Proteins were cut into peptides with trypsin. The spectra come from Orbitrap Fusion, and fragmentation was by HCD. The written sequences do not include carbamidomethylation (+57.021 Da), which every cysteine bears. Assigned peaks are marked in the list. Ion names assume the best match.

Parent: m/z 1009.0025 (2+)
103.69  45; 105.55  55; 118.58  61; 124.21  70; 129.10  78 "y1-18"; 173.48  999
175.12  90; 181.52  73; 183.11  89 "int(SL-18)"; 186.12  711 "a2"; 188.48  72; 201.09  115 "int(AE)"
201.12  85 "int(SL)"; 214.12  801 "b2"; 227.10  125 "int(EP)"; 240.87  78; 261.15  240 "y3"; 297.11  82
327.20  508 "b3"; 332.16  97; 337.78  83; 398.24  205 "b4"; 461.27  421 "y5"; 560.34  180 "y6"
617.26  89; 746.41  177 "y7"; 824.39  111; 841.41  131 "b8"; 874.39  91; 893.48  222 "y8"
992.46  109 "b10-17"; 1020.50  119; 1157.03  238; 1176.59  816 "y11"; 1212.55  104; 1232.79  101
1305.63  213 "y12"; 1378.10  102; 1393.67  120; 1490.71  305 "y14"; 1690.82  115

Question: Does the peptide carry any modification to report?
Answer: Negative.

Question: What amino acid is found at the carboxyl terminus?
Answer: Residue: lysine (K).

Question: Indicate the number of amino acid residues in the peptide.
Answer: Number of residues: 19.

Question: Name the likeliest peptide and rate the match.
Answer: NVIAEGQEPADFWVSLGGK
Assignment confidence: near certain
Next best: -

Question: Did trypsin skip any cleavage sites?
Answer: Missed cleavages: none.